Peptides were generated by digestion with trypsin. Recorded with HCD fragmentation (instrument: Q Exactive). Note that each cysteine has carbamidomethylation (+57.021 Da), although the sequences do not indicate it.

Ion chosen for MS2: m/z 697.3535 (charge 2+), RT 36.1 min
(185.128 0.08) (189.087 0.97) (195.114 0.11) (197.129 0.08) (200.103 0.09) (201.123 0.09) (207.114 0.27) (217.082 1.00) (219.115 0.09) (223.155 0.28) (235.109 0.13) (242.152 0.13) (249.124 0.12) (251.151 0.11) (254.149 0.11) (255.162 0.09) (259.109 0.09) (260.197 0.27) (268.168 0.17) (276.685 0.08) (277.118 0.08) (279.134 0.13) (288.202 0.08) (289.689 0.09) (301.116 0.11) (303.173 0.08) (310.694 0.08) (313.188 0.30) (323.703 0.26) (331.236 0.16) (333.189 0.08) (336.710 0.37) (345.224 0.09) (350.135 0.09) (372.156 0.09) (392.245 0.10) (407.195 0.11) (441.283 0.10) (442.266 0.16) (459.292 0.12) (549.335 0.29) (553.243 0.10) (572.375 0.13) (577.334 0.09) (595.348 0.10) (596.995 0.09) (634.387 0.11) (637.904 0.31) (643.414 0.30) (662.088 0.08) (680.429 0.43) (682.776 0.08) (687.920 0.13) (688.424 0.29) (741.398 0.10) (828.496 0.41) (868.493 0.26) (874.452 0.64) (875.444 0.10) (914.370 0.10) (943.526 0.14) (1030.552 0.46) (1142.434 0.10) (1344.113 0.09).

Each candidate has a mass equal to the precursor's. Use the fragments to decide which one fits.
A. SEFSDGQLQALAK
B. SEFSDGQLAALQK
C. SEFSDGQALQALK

C fits best. Matches among the b and y ions: 6 for A, 6 for B and 9 for C.

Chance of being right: 0.99
Annotation: a2 = 189.087, b2 = 217.082, y2 = 260.197, internal DGQ = 301.116, internal QAL = 313.188, y3 = 331.236, internal FSD = 350.135, y4-18 = 441.283, y4-17 = 442.266, y4 = 459.292, y5 = 572.375, y6 = 643.414, y8 = 828.496, y9 = 943.526, y10 = 1030.552